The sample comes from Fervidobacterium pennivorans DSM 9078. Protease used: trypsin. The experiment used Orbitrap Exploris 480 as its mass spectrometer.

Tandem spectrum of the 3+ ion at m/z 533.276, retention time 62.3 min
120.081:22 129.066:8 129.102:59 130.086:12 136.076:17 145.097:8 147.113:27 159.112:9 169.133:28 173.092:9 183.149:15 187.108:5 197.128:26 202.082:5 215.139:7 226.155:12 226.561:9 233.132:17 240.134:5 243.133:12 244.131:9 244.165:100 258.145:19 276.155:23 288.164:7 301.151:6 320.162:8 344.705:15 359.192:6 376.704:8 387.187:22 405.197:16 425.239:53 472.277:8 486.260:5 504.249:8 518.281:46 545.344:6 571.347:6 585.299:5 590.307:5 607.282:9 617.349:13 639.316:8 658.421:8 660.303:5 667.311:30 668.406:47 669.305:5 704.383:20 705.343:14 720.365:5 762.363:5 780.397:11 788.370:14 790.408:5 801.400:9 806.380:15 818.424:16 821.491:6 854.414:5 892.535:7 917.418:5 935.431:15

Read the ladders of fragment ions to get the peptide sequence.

The precursor ion at m/z 533.276 carries charge 3+, so its neutral mass is 1596.806 Da.

The y ions, taken from the C-terminus, build up from water plus a proton (19.018):
y1 147.113: +128.095 = K
y2 276.155: +129.042 = E
y3 405.197: +129.042 = E
y4 518.281: +113.084 = L/I
y5 617.349: +99.068 = V
y6 704.383: +87.034 = S
y7 818.424: +114.041 = N
MH+ - last y ion: 779.39 = an open gap

b ions: N-terminus first, starting mass one proton (1.007):
b ion 504.249: +503.242 = an open gap
b ion 667.311: +163.062 = Y
b ion 780.397: +113.086 = L/I

What the steps support is [503.242]YLNSVLEEK; they leave the rest open. L is written for L/I.

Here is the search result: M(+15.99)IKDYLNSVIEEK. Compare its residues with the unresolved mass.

503.242 = M(+15.99)IKD (calculated 503.241)
Total: 1596.807 Da calculated, 1596.806 Da from the precursor.

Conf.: 0.99
Peak assignments: {"y1-H2O": 129.102, "y1-NH3": 130.086, "Y immonium": 136.076, "y1": 147.113, "b2-CH4SO": 197.128, "a2": 233.132, "y2-H2O": 258.145, "y2": 276.155, "int NSV": 301.151, "y3-H2O": 387.187, "y3": 405.197, "b4": 504.249, "y4": 518.281, "y5": 617.349, "a5": 639.316, "b5": 667.311, "y6": 704.383, "b6": 780.397, "y7-NH3": 801.400, "y7": 818.424}